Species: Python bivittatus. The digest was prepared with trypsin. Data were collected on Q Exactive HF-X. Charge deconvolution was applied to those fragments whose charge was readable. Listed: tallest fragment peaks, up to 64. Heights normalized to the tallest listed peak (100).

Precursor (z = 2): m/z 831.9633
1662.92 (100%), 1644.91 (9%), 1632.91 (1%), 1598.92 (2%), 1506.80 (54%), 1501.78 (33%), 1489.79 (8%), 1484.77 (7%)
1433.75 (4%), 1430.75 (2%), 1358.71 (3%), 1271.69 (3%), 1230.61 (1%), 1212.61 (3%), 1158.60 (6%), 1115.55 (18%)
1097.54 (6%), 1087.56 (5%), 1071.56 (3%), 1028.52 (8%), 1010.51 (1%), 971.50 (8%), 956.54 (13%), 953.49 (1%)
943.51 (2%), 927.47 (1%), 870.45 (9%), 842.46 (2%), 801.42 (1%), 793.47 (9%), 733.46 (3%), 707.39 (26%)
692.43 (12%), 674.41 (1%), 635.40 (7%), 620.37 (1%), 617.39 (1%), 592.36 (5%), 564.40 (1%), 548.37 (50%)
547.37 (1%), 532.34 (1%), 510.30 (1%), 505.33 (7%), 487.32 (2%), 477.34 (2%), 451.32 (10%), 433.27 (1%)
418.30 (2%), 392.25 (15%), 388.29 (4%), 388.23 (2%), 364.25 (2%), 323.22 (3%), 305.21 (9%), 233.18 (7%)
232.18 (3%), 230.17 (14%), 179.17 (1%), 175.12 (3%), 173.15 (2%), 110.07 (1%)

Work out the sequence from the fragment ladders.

Precursor at m/z 831.9633 and 2+, hence neutral mass 1661.912 Da.

y ions, from the C-terminus, starting at water plus a proton (19.018):
y1 451.32: +432.30 = K(+304.21)
y2 548.37: +97.05 = P
y3 635.40: +87.03 = S
y4 692.43: +57.03 = G
y5 793.47: +101.04 = T
y6 956.54: +163.07 = Y
y7 1071.56: +115.02 = D
y8 1158.60: +87.04 = S
y9 1271.69: +113.09 = L/I
Step from the last y ion to MH+: 391.23 = S with the terminal +304.21

From a start of one proton (1.007), the b ions read from the N-terminal end:
b1 392.25: +391.24 = S with the terminal +304.21
b2 505.33: +113.08 = L/I
b3 592.36: +87.03 = S
b4 707.39: +115.03 = D
b5 870.45: +163.06 = Y
b6 971.50: +101.05 = T
b7 1028.52: +57.02 = G
b8 1115.55: +87.03 = S
b9 1212.61: +97.06 = P
Last b ion to whole peptide (MH+, less water): 432.30 = K(+304.21)

For the matched peptide, (tmtpro)-SLSDYTGSPK(tmtpro), the calculated mass is 1661.912 Da. Caveat: nothing in these steps tells L from I.

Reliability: 99%
Ions assigned:
305.21 → tag ion
364.25 → a1
388.23 → y5-H2O^2
392.25 → b1
451.32 → y1
477.34 → a2
487.32 → b2-H2O
505.33 → b2
548.37 → y2
592.36 → b3
617.39 → y3-H2O
635.40 → y3
674.41 → y4-H2O
692.43 → y4
707.39 → b4
793.47 → y5
842.46 → a5
870.45 → b5
943.51 → a6
953.49 → b6-H2O
956.54 → y6
971.50 → b6
1010.51 → b7-H2O
1028.52 → b7
1071.56 → y7
1087.56 → a8
1097.54 → b8-H2O
1115.55 → b8
1158.60 → y8
1212.61 → b9
1271.69 → y9
1662.92 → parent